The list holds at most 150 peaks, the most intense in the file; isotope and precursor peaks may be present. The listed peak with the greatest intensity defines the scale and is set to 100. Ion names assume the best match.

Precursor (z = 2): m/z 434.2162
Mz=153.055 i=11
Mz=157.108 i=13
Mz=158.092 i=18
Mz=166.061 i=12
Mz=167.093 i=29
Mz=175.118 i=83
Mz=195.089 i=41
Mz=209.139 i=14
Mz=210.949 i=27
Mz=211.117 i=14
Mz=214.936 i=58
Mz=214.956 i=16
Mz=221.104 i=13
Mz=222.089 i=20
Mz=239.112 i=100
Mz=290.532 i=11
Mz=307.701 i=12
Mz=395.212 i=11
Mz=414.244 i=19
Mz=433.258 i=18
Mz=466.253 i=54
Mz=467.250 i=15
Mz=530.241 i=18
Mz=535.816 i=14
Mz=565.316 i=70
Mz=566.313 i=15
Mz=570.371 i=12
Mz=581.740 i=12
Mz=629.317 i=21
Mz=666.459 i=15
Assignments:
mz,ion
175.118,y1 +R
530.241,y4 +AHM[Oxidation]
629.317,y5 +V
239.112,b2 +TH
157.108,y1-H2O
158.092,y1-NH3
395.212,y3-CH4SO
466.253,y4-CH4SO
565.316,y5-CH4SO
221.104,b2-H2O
211.117,a2
Sequences that fit:
#1 THVAHM[Oxidation]R, 95%
Chemical formula: C35H58N14O10S | Calculated mass: 866.4181 Da | Matched intensity: 53% | Bond coverage: 3 of 6 | Source protein: Isocitrate dehydrogenase [NADP] 2 (icd-2, O53611) | Measured neutral mass: 866.418 Da | Order not shown by the fragments: T1-H2, A4-M6

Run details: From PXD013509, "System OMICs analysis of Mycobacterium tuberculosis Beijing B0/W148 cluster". The origin of the sample is Mycobacterium tuberculosis. Cells grown statically in Middlebrook 7H9 with OADC, bead-beating lysis, SDS/DTT, 1D SDS-PAGE, in-gel trypsin digestion (fractionated or total load), C18 cleanup; nano-LC C18 with Q Exactive HF, data-dependent top-25 HCD. Sample details: material: cells; medium: Middlebrook 7H9 with OADC; extract: whole-cell lysate, in-gel trypsin digest. Digestion enzyme: trypsin.